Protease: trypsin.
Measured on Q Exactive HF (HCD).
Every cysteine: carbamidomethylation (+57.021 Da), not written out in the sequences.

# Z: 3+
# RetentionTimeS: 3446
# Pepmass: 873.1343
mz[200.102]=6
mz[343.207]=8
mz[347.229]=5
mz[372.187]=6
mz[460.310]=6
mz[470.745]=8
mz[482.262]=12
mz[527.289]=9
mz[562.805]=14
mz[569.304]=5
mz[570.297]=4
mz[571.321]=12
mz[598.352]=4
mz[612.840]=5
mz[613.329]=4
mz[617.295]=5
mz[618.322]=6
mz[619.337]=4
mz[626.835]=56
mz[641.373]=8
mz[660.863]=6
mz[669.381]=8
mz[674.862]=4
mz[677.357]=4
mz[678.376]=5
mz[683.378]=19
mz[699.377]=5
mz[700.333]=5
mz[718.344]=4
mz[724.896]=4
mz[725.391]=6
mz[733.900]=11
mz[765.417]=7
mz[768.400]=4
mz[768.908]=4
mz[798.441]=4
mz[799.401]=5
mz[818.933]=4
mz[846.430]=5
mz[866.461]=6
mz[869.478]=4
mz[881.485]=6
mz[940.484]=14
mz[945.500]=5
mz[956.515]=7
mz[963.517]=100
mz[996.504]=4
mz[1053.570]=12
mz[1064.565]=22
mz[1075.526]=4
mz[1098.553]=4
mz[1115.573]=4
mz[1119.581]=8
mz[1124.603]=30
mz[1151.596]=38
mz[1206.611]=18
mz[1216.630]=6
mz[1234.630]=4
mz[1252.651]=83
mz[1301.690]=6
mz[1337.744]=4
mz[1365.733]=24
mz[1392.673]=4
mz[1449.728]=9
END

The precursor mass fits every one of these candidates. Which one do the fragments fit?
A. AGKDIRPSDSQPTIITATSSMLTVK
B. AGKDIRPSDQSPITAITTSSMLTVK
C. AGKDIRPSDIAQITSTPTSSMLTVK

C; AGKDIRPSDIAQITSTPTSSMLTVK. b and y ions matched: 11 for A, 13 for B and 21 for C.

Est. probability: 0.99
Peak assignments:
347.23 → y3 +TVK
460.31 → y4 +L
765.42 → y7 +SSM
866.46 → y8 +T
963.52 → y9 +P
482.26 → y9++
1064.57 → y10 +T
1151.60 → y11 +S
372.19 → b4
641.37 → b6 +IR
940.48 → b9 +PSD
470.75 → b9++
1053.57 → b10 +I
527.29 → b10++
1124.60 → b11 +A
562.81 → b11++
1252.65 → b12 +Q
626.84 → b12++
1365.73 → b13 +I
683.38 → b13++
733.90 → b14++ +T
945.50 → y9-H2O
618.32 → b12-NH3++
674.86 → b13-NH3++
724.90 → b14-H2O++
725.39 → b14-NH3++
768.91 → b15-NH3++
818.93 → b16-H2O++
1337.74 → a13
200.10 → internal AQ
617.30 → internal PTSSML